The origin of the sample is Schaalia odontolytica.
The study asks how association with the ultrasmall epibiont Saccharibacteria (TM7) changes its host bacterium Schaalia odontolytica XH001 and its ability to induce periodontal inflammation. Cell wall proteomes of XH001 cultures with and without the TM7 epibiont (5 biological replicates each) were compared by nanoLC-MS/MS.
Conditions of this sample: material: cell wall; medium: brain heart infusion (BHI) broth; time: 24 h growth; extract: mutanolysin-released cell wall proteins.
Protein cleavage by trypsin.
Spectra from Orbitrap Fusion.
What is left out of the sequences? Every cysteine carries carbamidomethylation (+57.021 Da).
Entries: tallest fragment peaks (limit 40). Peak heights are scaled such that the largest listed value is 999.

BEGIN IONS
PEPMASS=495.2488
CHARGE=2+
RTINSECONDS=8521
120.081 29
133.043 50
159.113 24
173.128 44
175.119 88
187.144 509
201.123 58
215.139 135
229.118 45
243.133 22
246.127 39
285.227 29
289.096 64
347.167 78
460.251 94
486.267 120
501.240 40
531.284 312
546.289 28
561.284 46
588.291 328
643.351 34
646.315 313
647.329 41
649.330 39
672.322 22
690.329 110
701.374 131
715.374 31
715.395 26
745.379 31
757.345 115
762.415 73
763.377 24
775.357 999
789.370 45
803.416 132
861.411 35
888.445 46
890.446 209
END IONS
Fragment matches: 175.119 (y1) | 347.167 (y3) | 460.251 (y4) | 531.284 (y5) | 646.315 (y6) | 775.357 (y7) | 888.445 (y8) | 215.139 (b2) | 757.345 (y7-18) | 187.144 (a2) | 243.133 (int LE)
Possible identities:
1. TLEDAIGDR (prob. 99%)
PTMs: none; Molecular formula: C40H68N12O17; Calculated mass: 988.4825 Da; Mass error: +0.5 ppm; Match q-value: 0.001; Protein: Uracil phosphoribosyltransferase (upp, A0A0V8RZD4); Species: Schaalia odontolytica; Measured neutral mass: 988.483 Da